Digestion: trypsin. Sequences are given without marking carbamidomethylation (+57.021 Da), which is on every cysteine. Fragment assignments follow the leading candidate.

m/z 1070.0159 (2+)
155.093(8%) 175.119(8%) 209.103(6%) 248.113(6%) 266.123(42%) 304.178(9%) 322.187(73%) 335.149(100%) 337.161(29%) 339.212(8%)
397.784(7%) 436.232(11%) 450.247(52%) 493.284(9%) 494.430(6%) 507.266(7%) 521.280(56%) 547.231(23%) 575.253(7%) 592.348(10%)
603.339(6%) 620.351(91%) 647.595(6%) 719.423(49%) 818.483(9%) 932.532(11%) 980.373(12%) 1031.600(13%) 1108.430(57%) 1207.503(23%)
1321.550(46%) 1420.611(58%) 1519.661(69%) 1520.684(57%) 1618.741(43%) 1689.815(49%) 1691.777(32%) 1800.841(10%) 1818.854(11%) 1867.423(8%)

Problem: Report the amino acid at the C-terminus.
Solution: Arginine, i.e. R.

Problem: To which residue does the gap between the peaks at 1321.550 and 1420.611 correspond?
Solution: Difference 99.061, in line with valine (V) (residue mass 99.068).

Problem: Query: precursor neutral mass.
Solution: It is 2138.017 Da, since (m/z − 1.00728) × 2 gives that value.

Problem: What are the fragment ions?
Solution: y1 +R = 175.119, y2 +C = 335.149, y4 +PD = 547.231, y7 +SWC = 980.373, y9 +GA = 1108.430, y10 +V = 1207.503, y11 +N = 1321.550, y12 +V = 1420.611, y13 +V = 1519.661, y14 +V = 1618.741, b3 +IAH = 322.187, b4 +Q = 450.247, b5 +A = 521.280, b6 +V = 620.351, b7 +V = 719.423, b8 +V = 818.483, b9 +N = 932.532, b10 +V = 1031.600, b3-H2O = 304.178, internal AH = 209.103, internal HQ = 266.123, internal AHQ = 337.161, internal HQAV = 436.232

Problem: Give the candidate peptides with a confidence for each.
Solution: IAHQAVVVNVGASWCPDCR
Confidence: very strong
Other contenders: nothing close

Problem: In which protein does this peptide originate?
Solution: DUF953 domain-containing protein (C2R72_00835, A0A2T6Q139, Helicobacter pylori), residues 14 to 32 (not unique: other genes encoding it, 10).

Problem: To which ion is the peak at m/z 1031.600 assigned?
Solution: Ion: b10. m/z: 1031.600. Corresponds to the first 10 residues (IAHQAVVVNV), charge 1+.

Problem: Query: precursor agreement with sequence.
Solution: The calculated m/z comes out at 1070.0148, for an error of +1.1 ppm.

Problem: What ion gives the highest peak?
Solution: Assignment for m/z 335.149: y2, i.e. the last 2 residues (CR), charge 1+.